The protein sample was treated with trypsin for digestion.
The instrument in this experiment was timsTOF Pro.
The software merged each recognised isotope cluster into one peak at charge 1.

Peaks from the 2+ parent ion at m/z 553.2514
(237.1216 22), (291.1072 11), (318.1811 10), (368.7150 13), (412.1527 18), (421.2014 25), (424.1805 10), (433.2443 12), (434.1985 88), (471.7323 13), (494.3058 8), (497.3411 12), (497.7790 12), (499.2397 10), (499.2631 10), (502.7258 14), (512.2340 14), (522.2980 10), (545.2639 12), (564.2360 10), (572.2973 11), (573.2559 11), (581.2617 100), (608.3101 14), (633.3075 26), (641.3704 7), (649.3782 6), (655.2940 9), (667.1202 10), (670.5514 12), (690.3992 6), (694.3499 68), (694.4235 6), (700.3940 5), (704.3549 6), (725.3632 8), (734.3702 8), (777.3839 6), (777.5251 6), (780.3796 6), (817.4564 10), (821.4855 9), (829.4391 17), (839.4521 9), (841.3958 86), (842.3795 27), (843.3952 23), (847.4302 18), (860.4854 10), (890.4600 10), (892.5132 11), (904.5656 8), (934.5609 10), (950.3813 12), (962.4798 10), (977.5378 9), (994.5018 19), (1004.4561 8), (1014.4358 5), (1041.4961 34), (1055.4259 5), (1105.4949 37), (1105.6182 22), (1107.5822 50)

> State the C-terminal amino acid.
Arginine (R)

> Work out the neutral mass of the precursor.
Subtract 1.00728 from the m/z and multiply the result by 2: 1104.488 Da.

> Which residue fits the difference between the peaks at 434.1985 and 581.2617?
That is a gap of 147.0632, so it matches phenylalanine (F) (residue mass 147.0684).

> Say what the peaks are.
y5 = 581.2617, y4 = 434.1985, y7 = 841.3958, y6 = 694.3499, prec = 1105.4949, y7++ = 421.2014, a2 = 237.1216, b3 = 412.1527, b5-CH4SO = 608.3101, y8++ = 502.7258, y5-NH3 = 564.2360, internal LFG = 318.1811, y8 = 1004.4561, y7-CH4SO = 777.3839

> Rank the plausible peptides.
1) TYM[Oxidation]LFGSDR	0.99

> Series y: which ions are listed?
y4, y5, y6, y7 and y8.

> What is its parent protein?
Glutathione S-transferase kappa 1 (Gstk1, Q9DCM2), residues 194 to 202.

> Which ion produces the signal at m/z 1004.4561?
Identity of m/z 1004.4561: y8 - the last 8 residues (YMLFGSDR), charge 1+.

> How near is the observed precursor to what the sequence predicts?
The expected m/z is 553.2528, making the error -2.5 ppm.